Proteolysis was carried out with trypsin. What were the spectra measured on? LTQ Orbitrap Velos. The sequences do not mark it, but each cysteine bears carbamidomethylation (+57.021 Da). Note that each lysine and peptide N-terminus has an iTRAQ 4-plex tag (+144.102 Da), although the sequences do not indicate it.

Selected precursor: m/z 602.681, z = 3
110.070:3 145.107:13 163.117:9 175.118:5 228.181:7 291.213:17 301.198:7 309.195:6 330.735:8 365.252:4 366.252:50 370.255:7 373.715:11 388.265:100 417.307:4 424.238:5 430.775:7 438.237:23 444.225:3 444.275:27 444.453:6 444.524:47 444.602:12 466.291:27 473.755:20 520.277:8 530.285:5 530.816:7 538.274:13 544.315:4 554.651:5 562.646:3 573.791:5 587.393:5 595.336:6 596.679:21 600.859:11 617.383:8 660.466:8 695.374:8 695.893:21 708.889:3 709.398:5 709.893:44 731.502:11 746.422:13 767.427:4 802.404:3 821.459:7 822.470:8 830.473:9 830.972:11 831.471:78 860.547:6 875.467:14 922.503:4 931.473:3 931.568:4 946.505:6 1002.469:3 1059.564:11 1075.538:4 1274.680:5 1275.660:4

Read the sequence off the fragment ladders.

The precursor, m/z 602.681 with charge state 3+, has neutral mass 1805.021 Da.

The y ladder begins at 19.018 (water plus a proton) and is read from the C-terminus:
y1 291.213: +272.195 = K(+144.10)
y2 388.265: +97.052 = P
y3 660.466: +272.201 = K(+144.10)
y4 731.502: +71.036 = A
y5 860.547: +129.045 = E
y6 931.568: +71.021 = A
Whole peptide (MH+) minus the last y ion: 874.46 = a gap, not read here

From the N-terminus, the b series, with one proton (1.007) as its origin:
b1 417.307: +416.300 = K(+144.10) with the terminal +144.10
b3 617.383: +200.076 = tentatively A + E, order unknown
b4 746.422: +129.039 = E
b5 875.467: +129.045 = E
b6 946.505: +71.038 = A
b7 1075.538: +129.033 = E

Putting the steps together: K<gap 200.076>EEAEAKPK. This is not a full sequence.

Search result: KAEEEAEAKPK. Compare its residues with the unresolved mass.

- AE: calculated 200.080, observed 200.076
The peptide's calculated mass is 1805.038 Da.

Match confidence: confident
Marked peaks:
y2+: 388.27
y4++: 366.25
b9++: 709.89
y6++: 466.29
b5++: 438.24
precursor-H2O+++: 596.68
b6++: 473.76
y1+: 291.21
b5+: 875.47
cleaved tag: 145.11
b4+: 746.42
b7++: 538.27
b4++: 373.72
y4+: 731.50
y3++: 330.74
b3+: 617.38
y10++: 695.37
y3+: 660.47
y5++: 430.78
y2-H2O+: 370.26
y7++: 530.82
b3++: 309.20
y5+: 860.55
b6+: 946.51
y8++: 595.34
b8++: 573.79
b1+: 417.31
int. AEAK: 544.32
b7+: 1075.54
y6+: 931.57